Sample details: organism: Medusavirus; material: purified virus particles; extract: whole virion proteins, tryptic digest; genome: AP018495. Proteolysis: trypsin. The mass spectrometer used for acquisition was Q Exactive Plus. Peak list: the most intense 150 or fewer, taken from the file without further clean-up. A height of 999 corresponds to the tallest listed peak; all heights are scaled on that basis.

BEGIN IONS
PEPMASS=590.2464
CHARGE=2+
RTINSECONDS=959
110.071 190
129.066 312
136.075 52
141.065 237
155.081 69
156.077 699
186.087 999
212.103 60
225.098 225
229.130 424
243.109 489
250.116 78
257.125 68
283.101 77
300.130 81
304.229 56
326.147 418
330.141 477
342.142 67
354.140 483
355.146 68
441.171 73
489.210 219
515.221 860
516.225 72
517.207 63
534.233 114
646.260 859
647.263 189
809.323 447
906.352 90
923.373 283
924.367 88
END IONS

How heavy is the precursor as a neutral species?
Neutral mass = 2 × (m/z − 1.00728) = 1178.478 Da.

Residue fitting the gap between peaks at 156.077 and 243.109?
The separation is 87.032, consistent with serine (S) at residue mass 87.032.

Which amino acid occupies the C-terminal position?
Histidine, i.e. H.

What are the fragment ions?
110.071 imm(H) | 129.066 b2 | 136.075 imm(Y) | 156.077 y1 | 186.087 b3 | 225.098 y2-H2O | 229.130 a4 | 243.109 y2 | 257.125 b4 | 300.130 int(GGAN) | 330.141 y3 | 354.140 b5-NH3 | 355.146 b5-NH3 M+1 | 441.171 y4-NH3 | 515.221 y5 | 516.225 y5 M+1 | 517.207 b6-NH3 | 534.233 b6 | 646.260 y6 | 647.263 y6 M+1 | 809.323 y7 | 923.373 y8

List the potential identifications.
AGGANYMGQSSH
Match confidence: 0.99